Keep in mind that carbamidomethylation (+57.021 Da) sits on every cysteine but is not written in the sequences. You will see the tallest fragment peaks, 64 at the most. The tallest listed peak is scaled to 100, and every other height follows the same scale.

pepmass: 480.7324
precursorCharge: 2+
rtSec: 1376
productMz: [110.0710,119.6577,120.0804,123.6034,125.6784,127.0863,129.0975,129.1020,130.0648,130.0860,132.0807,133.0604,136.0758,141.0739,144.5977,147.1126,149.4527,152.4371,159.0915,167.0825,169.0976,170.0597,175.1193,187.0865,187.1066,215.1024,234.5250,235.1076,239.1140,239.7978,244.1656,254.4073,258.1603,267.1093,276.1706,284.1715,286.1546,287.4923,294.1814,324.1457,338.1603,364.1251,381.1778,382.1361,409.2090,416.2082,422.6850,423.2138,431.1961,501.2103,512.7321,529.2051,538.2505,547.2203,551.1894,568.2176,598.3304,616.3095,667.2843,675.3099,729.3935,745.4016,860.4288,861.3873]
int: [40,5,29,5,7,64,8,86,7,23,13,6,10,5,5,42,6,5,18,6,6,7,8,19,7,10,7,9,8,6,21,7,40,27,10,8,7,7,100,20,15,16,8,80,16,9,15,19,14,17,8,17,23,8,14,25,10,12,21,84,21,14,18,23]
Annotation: 110.0710 [imm. H], 120.0804 [imm. F], 129.1020 [y1-H2O], 130.0860 [y1-NH3], 147.1126 [y1], 159.0915 [imm. W], 239.1140 [internal HE-CO], 258.1603 [a2], 267.1093 [internal HE], 276.1706 [y2-H2O], 286.1546 [b2], 294.1814 [y2], 324.1457 [internal WH], 338.1603 [y5²⁺], 364.1251 [internal HED-H2O], 382.1361 [internal HED], 409.2090 [y3], 422.6850 [y6-NH3²⁺], 423.2138 [b3], 431.1961 [y6²⁺], 529.2051 [internal HEDF], 538.2505 [y4], 568.2176 [internal WHED], 667.2843 [b5], 675.3099 [y5], 861.3873 [y6]
Proposed sequence: VWHEDFK, 99%
PTMs: none; Elemental formula: C46H61N11O12; Error: +0.1 ppm; Protein's organism: Flavobacterium johnsoniae; Order not fixed by the main ion series: none

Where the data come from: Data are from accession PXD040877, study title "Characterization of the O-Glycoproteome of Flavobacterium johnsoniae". The sample was taken from Flavobacterium johnsoniae UW101. Digestion protease: trypsin. Mass spectrometer used: Orbitrap Fusion Lumos.